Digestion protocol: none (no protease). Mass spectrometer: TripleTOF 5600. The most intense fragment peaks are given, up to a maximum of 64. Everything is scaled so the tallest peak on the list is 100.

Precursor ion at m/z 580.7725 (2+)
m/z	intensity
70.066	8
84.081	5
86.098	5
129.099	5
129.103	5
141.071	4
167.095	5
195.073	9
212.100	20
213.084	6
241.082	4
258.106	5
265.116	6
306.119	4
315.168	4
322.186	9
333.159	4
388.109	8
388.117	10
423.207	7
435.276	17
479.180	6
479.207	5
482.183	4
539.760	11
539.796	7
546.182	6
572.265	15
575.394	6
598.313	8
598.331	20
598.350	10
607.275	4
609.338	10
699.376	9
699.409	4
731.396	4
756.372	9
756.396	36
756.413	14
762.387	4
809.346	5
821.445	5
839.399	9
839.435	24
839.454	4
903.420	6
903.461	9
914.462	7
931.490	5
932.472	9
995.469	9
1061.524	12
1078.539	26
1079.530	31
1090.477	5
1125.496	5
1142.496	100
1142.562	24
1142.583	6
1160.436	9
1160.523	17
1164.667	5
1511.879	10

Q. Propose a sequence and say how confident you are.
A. QEM(+15.99)GTYLRF
Estimated probability: 99%

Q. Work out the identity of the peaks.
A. imm(L/I) at 86.098; b_2-NH3 at 241.082; b_2 at 258.106; y_2 at 322.186; b_3-NH3 at 388.117; y_3 at 435.276; b_5-NH3 at 546.182; prec-NH3²⁺ at 572.265; y_4 at 598.331; y_5 at 699.376; y_6 at 756.396; y_7-CH4SO at 839.435; y_7 at 903.420; b_8 at 995.469; prec at 1160.523

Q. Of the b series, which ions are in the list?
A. b2 and b8.

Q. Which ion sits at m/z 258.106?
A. The identity of the m/z 258.106 peak is b_2: the first 2 residues (QE), charge 1+.

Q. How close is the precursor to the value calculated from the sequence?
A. Expected m/z 580.7739; deviation -2.4 ppm.